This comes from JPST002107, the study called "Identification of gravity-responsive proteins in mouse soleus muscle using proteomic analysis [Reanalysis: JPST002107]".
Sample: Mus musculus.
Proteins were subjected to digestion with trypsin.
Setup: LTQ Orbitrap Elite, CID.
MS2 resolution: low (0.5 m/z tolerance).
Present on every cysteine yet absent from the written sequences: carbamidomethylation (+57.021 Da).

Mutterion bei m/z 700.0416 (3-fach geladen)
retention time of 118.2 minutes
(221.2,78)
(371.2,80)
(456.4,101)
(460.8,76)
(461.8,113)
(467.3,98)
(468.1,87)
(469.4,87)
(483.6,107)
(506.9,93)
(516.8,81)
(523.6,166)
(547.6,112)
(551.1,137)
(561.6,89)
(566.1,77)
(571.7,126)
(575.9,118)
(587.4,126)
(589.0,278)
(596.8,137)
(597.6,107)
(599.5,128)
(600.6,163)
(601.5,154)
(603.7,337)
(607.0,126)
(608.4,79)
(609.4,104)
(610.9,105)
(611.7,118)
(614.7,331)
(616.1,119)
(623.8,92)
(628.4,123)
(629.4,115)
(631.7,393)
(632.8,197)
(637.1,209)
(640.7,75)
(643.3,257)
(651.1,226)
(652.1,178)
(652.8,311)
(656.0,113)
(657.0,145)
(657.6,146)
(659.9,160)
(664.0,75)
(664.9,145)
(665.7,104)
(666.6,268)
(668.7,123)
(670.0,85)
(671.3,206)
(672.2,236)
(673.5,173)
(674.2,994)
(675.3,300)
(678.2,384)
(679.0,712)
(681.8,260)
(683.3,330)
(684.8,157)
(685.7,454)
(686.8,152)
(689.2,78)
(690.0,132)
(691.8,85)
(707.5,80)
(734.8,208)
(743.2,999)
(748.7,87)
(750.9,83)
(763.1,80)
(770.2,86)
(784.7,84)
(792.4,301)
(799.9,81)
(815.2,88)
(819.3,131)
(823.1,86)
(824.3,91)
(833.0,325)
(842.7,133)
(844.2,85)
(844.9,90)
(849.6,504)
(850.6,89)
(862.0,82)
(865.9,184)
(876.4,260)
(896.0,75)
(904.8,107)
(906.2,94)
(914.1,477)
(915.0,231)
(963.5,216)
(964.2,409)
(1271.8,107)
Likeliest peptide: (+43.01)-EVENVAITALEGLKGDLAGR
P(correct): 0.35
Alternative assignments: none found
What each peak is:
m/z 600.6: y12++
m/z 651.1: y13++
m/z 707.5: y14++
m/z 743.2: y15++
m/z 792.4: y16++
m/z 849.6: y17++
m/z 914.1: y18++
m/z 963.5: y19++
m/z 607.0: b11++
m/z 691.8: b13++
m/z 784.7: b15++
m/z 833.0: b16-H2O++